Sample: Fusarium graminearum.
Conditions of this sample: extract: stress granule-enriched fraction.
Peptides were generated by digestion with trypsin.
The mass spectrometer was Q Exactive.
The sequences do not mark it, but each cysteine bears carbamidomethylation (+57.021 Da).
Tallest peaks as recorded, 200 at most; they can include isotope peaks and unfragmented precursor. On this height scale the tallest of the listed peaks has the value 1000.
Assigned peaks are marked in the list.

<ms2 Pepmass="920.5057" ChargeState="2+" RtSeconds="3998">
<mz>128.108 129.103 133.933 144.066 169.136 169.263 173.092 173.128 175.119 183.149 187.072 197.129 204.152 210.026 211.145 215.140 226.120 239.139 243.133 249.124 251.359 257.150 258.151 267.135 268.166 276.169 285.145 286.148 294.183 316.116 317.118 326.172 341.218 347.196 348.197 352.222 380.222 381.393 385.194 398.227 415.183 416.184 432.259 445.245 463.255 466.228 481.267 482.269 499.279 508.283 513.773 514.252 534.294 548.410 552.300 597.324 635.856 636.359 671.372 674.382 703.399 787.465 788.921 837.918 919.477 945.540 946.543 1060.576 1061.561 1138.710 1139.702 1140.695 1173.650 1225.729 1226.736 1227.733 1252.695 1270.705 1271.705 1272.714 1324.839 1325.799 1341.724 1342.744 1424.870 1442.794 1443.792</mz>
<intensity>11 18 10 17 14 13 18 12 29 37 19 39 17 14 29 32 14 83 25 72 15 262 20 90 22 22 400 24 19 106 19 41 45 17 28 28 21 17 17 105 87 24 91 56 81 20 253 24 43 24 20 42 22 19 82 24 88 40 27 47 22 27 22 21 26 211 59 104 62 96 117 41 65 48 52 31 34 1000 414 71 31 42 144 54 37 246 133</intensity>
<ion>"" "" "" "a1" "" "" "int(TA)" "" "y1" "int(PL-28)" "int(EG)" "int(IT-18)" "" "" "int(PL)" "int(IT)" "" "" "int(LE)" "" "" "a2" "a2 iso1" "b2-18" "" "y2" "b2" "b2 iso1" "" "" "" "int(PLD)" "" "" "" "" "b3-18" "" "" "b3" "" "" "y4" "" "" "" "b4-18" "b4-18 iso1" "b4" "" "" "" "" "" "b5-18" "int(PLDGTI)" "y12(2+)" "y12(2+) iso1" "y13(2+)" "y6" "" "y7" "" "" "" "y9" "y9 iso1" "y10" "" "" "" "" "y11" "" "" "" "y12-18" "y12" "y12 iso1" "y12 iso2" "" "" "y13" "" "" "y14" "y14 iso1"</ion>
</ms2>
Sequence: [Acetyl]-ELITAPLDGTILEGVTR
Match confidence: fair